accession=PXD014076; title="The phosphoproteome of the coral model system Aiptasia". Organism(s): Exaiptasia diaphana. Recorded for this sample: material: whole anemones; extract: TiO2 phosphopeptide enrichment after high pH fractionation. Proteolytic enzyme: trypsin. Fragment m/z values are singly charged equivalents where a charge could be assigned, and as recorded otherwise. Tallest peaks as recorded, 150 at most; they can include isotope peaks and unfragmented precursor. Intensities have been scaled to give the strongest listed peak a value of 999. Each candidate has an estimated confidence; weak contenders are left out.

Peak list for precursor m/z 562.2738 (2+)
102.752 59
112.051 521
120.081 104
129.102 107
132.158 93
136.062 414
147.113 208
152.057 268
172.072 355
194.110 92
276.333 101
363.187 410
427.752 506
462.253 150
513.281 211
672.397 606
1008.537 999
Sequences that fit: {"GNLS[+79.9663]PIVSEK": 0.99}
Monoisotopic mass: 1122.5322 Da; Mass error: +0.7 ppm; Intensity explained: 49%; Backbone bonds with an ion: 5 of 9; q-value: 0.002; Neutral mass: 1122.533 Da; Residues the ladder does not order: G1-N2, L3-S4, P5-I6, S8-E9
Annotation: 147.11 = y1, 363.19 = y3, 462.25 = y4, 672.40 = y6, 172.07 = b2, 129.10 = y1-H2O, 427.75 = y8-H3PO4^2, 513.28 = precursor-H3PO4^2